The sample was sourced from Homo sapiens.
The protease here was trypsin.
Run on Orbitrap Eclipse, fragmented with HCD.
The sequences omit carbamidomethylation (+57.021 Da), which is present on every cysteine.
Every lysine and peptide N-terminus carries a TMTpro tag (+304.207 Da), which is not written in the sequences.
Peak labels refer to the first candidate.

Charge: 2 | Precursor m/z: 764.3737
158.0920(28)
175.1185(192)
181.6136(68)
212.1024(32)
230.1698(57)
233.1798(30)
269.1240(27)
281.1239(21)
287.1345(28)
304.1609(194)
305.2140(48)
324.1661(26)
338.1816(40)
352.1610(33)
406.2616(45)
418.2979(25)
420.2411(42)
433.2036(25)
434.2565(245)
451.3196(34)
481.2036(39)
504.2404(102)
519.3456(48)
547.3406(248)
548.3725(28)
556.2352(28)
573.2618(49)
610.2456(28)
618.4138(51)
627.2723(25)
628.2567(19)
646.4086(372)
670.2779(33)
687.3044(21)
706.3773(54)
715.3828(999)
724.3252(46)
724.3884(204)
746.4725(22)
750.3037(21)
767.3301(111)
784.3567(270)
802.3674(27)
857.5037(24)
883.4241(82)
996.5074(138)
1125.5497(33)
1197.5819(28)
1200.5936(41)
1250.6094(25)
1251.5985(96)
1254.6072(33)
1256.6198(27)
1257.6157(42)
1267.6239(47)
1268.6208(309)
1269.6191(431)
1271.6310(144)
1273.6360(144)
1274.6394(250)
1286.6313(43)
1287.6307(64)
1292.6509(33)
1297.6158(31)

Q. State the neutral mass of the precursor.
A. Take the m/z, subtract 1.00728, multiply what remains by 2, and you get 1526.733 Da.

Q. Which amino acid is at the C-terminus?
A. R, arginine.

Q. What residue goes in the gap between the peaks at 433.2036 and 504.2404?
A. Gap: 71.0368 | Match: alanine (A) | Residue mass: 71.0371

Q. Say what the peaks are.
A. y1 175.1185, y2 304.1609, y3 433.2036, y4 504.2404, b1 434.2565, b2 547.3406, b3 646.4086, b5 857.5037, y1-NH3 158.0920, y2-NH3 287.1345, y5-H3PO4 573.2618, y6-H3PO4 687.3044, y7-H3PO4 784.3567, y8-H3PO4 883.4241, y9-H3PO4 996.5074, a1 406.2616, a2 519.3456, a3 618.4138, precursor-H3PO4^2 715.3828, int. PN 212.1024, whole tag 305.2140

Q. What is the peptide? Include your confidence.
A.
  EIVPNS(ph)AEER, probability 0.99